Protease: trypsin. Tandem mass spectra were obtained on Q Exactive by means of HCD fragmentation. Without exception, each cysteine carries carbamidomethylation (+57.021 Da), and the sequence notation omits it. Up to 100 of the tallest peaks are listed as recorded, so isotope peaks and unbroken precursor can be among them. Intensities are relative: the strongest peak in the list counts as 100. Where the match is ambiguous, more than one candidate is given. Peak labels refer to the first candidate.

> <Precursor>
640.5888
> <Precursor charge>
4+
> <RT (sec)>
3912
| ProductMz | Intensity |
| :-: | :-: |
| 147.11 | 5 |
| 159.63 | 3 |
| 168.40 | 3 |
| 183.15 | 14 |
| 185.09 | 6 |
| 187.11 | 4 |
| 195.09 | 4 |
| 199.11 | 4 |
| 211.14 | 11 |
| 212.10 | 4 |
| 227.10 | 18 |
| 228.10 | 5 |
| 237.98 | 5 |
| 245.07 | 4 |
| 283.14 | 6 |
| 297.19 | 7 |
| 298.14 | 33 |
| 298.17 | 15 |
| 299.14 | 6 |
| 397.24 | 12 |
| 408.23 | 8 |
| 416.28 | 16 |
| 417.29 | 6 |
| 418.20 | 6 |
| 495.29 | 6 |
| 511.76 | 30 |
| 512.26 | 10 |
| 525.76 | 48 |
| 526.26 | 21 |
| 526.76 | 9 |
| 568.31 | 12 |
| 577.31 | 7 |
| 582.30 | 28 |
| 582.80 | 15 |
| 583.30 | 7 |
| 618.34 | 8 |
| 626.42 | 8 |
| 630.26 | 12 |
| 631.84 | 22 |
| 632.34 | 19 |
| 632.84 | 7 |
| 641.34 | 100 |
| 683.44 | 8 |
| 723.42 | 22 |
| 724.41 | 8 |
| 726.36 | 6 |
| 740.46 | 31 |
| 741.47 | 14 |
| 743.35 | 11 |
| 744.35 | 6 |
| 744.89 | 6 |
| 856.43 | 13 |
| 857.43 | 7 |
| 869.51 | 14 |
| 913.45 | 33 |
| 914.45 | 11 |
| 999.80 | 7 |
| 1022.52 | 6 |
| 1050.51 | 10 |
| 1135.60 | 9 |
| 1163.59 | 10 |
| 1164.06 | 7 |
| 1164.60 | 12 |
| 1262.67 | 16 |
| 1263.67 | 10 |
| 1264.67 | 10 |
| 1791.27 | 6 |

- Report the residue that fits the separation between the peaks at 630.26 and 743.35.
  Peak-to-peak difference 113.09; matches leucine or isoleucine (L/I), residue mass 113.08.

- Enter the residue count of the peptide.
  The peptide has 26 residues.

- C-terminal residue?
  Lysine, K.

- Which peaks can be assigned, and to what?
  525.76 b11^2 | 298.14 internal PEA | 913.45 b10 | 740.46 y8 | 582.30 b12^2 | 631.84 b13^2 | 526.26 b11^2 M+1 | 632.34 b13^2 M+1 | 227.10 internal PE | 1262.67 b13 | 416.28 y4 | 582.80 b12^2 M+1 | 183.15 internal PI-28 | 869.51 y9 | 741.47 y8 M+1 | 856.43 b9 | 630.26 b7 | 1164.60 b12 M+1 | 914.45 b10 M+1 | 211.14 internal PI | 743.35 b8 | 1050.51 b11 | 1264.67 b13 M+2 | 1263.67 b13 M+1 | 1163.59 b12 | 526.76 b11^2 M+2 | 1135.60 a12 | 683.44 y7 | 626.42 y6 | 583.30 b12^2 M+2 | 857.43 b9 M+1 | 632.84 b13^2 M+2 | 744.35 b8 M+1 | 744.89 b15^2 | 1022.52 a11 | 299.14 internal PEA M+1 | 417.29 y4 M+1 | 147.11 y1 | 228.10 internal PE M+1 | 212.10 internal GGP | 199.11 internal PE-28 | 195.09 internal HG

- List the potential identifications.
  SGGSHGFLIGHIVPEAMEGGPIGLVK
Est. probability: 0.99
Competing matches: none

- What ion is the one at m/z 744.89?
  The ion b15^2 gives the peak at m/z 744.89; it corresponds to the first 15 residues (SGGSHGFLIGHIVPE), charge 2+.

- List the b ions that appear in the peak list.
  b7, b8, b9, b10, b11, b12, b13 and b15.

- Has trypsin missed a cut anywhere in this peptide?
  No missed sites.